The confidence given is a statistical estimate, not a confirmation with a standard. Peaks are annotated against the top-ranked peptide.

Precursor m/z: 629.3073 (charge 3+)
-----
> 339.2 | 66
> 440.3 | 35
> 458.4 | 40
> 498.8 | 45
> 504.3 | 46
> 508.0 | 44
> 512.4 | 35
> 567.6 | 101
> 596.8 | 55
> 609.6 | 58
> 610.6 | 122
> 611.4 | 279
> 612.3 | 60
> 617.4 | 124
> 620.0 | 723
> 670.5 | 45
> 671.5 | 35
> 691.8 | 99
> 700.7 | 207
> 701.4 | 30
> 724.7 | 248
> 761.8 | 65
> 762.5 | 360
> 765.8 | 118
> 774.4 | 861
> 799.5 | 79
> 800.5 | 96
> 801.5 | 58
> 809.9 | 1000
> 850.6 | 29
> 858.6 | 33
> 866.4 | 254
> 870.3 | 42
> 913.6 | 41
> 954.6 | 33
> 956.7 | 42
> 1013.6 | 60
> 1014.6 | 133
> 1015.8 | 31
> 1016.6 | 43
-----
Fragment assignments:
- y_7, 870.3
- y_8^2, 504.3
- y_11^2, 700.7
- y_12^2, 774.4
- y_13^2, 809.9
- y_14^2, 866.4
- y_15^3, 610.6
- b_4, 339.2
- b_8^2, 440.3
- b_9, 1016.6
- y_11-H2O^2, 691.8
- y_12-NH3^2 or y_12-H2O^2, 765.8
Peptide call: GPIAFEYTHINNNTER[Label:13C(6)15N(4)]
Certainty: 90%
Alternative assignments: n/a
Elemental formula: C76[13C]6H122N20[15N]4O27; Monoisotopic mass: 1884.8994 Da; Mass error: +0.4 ppm; Share of listed intensity explained: 49%; Backbone bonds with an ion: 7 of 15; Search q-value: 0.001; Source protein: 2-oxoglutarate dehydrogenase E1 component (odhA, A6QGW6); Measured neutral mass: 1884.900 Da; Order not fixed by the main ion series: E6-T8, I10-R16

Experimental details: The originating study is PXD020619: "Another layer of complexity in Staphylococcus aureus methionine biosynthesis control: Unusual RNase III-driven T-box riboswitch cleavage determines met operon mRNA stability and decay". organism=Staphylococcus aureus subsp. aureus str. Newman. Conditions of this sample: strain: Newman; material: cells; medium: chemically defined medium without methionine; treatment: methionine addition after methionine deprivation; dose: 10 mM methionine. For digestion, trypsin was used. Fragments were measured at unit resolution, so match them within 0.5 m/z.